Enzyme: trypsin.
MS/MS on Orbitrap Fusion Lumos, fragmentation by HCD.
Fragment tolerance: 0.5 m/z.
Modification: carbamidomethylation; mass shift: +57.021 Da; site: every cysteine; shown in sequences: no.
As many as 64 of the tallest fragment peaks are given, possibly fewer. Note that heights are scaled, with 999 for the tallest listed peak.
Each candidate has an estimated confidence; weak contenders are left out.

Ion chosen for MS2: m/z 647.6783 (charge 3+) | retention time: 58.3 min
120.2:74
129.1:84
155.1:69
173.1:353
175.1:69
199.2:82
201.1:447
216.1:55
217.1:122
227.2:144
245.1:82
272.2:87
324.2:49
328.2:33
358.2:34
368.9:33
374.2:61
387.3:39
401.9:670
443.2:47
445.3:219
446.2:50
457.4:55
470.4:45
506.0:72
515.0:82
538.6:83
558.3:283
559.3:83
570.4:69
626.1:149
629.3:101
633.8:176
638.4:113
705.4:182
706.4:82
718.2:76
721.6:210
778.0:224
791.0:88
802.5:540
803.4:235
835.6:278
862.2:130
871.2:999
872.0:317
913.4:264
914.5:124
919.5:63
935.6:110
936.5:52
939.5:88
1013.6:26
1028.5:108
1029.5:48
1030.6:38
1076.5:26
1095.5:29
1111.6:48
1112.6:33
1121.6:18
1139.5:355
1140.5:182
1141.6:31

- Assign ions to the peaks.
  175.1 → y1 +R
374.2 → y3 +QA
445.3 → y4 +A
558.3 → y5 +L
705.4 → y6 +F
802.5 → y7 +P
401.9 → y7^2
1028.5 → y9 +PE
515.0 → y9^2
721.6 → y13^2
778.0 → y14^2 +L
835.6 → y15^2 +D
871.2 → y16^2 +A
935.6 → y17^2 +E
201.1 → b2 +AE
272.2 → b3 +A
387.3 → b4 +D
913.4 → b9
457.4 → b9^2
1139.5 → b11 +PE
570.4 → b11^2
862.2 → y16-H2O^2
1121.6 → b11-H2O
173.1 → a2
446.2 → y4 M+1
559.3 → y5 M+1
706.4 → y6 M+1
803.4 → y7 M+1
1029.5 → y9 M+1
1140.5 → b11 M+1

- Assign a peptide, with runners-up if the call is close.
  AEADLVRGTPEPFLAQAR (very high)

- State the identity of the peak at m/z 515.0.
  The peak at m/z 515.0 is assigned to y9^2, which represents the last 9 residues (PEPFLAQAR), charge 2+.

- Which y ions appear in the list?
  y1, y3, y4, y5, y6, y7, y9, y13, y14, y15, y16 and y17.

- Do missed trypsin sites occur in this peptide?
  1, C-terminal to R7.

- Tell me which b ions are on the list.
  b2, b3, b4, b9 and b11.